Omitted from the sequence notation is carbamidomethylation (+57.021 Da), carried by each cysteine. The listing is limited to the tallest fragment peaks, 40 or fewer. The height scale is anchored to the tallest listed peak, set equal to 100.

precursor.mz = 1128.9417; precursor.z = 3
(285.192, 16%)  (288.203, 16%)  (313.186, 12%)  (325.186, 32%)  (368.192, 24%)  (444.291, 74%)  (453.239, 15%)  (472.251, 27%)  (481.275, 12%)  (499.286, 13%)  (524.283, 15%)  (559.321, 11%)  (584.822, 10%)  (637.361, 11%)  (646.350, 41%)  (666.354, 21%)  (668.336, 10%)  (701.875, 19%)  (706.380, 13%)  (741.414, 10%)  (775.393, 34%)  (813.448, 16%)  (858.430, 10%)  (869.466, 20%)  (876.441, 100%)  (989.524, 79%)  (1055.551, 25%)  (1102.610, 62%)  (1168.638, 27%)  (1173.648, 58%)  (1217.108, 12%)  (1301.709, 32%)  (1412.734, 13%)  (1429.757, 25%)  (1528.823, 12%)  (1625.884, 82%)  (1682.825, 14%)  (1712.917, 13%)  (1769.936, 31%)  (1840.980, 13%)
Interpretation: AAGISVLEQWLYAAAAGSPVQQALLTESDGVLR [0.90]
Modified residues: none
Molecular formula: C151H242N40O48
Theoretical neutral mass: 3383.7725 Da
Mass error: +9.1 ppm
Precursor neutral mass: 3383.803 Da
Order not shown by the fragments: A1-I4, S5-V6, L7-E8, Y12-A15, G30-V31, L32-R33
Matched peaks:
(285.192, 16%)(a4)  (288.203, 16%)(y2)  (313.186, 12%)(b4)  (325.186, 32%)(int PVQ)  (368.192, 24%)(?)  (444.291, 74%)(y4)  (453.239, 15%)(?)  (472.251, 27%)(?)  (481.275, 12%)(b6-H2O)  (499.286, 13%)(b6)  (524.283, 15%)(int PVQQA)  (559.321, 11%)(y5)  (584.822, 10%)(?)  (637.361, 11%)(?)  (646.350, 41%)(y6)  (666.354, 21%)(?)  (668.336, 10%)(?)  (701.875, 19%)(?)  (706.380, 13%)(y13-H2O^2+)  (741.414, 10%)(b8)  (775.393, 34%)(y7)  (813.448, 16%)(y15^2+)  (858.430, 10%)(y8-H2O)  (869.466, 20%)(b9)  (876.441, 100%)(y8)  (989.524, 79%)(y9)  (1055.551, 25%)(b10)  (1102.610, 62%)(y10)  (1168.638, 27%)(b11)  (1173.648, 58%)(y11)  (1217.108, 12%)(?)  (1301.709, 32%)(y12)  (1412.734, 13%)(y13-NH3)  (1429.757, 25%)(y13)  (1528.823, 12%)(y14)  (1625.884, 82%)(y15)  (1682.825, 14%)(?)  (1712.917, 13%)(y16)  (1769.936, 31%)(y17)  (1840.980, 13%)(y18)

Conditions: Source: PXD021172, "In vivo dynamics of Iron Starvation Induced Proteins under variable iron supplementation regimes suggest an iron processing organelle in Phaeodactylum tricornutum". Organism: Phaeodactylum tricornutum. Recorded for this sample: material: cells. The sample was digested using trypsin. The data come from Q Exactive Plus.